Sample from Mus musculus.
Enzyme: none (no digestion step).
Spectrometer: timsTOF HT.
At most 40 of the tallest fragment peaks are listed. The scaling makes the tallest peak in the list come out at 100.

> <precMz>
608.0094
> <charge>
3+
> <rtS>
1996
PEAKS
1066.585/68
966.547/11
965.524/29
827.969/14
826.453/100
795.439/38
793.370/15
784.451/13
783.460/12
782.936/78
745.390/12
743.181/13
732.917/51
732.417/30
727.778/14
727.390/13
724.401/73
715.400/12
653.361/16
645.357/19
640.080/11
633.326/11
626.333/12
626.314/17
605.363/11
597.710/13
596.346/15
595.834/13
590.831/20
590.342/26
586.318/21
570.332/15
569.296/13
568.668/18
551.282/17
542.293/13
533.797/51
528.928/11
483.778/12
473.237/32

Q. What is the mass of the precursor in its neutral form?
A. It is 1821.006 Da, since (m/z − 1.00728) × 3 gives that value.

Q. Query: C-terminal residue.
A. K (lysine).

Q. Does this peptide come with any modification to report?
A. Modifications to report: none.

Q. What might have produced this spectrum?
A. GISTGNIITGLAAGAKSYK
How sure: high
Not ruled out: none

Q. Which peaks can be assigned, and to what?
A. 826.453 is y17^2; 782.936 is y16^2; 724.401 is y7; 1066.585 is y11; 732.917 is y15^2 iso1; 533.797 is y11^2; 795.439 is y8; 732.417 is y15^2; 965.524 is y10; 590.342 is y12^2; 626.314 is b7-NH3; 653.361 is y6; 596.346 is y5

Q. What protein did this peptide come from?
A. Carbamoyl-phosphate synthase [ammonia], mitochondrial (Cps1, Q8C196), residues 292 to 310.

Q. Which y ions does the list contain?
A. y5, y6, y7, y8, y10, y11, y12, y15, y16 and y17.

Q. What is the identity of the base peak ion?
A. Identity of m/z 826.453: y17^2 - the last 17 residues (STGNIITGLAAGAKSYK), charge 2+.